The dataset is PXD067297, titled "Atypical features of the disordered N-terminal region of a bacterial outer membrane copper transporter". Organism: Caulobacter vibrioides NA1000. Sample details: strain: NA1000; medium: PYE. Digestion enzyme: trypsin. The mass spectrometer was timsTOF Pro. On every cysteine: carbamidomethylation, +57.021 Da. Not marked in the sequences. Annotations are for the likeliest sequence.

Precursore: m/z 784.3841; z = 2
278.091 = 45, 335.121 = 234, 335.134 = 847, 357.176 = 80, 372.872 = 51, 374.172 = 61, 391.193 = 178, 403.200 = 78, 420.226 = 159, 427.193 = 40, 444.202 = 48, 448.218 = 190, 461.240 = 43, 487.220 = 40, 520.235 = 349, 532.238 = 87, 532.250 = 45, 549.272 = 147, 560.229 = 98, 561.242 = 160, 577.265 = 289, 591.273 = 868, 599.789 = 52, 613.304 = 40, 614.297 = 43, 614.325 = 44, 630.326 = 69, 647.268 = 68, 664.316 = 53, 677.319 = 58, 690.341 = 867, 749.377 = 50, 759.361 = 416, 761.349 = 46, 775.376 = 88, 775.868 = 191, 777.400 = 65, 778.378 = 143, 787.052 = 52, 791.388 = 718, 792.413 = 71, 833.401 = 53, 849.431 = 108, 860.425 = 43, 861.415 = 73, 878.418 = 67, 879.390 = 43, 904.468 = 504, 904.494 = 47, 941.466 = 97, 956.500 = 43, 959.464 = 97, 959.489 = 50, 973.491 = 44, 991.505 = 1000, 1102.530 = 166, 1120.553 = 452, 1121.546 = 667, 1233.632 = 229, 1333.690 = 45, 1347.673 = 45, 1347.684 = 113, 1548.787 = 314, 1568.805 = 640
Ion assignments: 391.193 -> y3, 520.235 -> y4, 591.273 -> y5, 690.341 -> y6, 791.388 -> y7, 904.468 -> y8, 991.505 -> y9, 1120.553 -> y10, 1233.632 -> y11, 1347.673 -> y12, 335.134 -> b3, 448.218 -> b4, 577.265 -> b5, 878.418 -> b8, 973.491 -> y9-H2O, 1102.530 -> y10-H2O, 560.229 -> b5-NH3, 647.268 -> b6-NH3, 759.361 -> b7-H2O, 959.489 -> b9-H2O, 420.226 -> a4, 775.376 -> precursor-H2O^2+, 775.868 -> precursor-NH3^2+, 357.176 -> NIE internal
Leading candidate: GYNIESLTVAETDR [high]
PTMs: none | Precursor mass error: +0.7 ppm | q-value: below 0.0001 | Species: Caulobacter vibrioides | Measured neutral mass: 1566.754 Da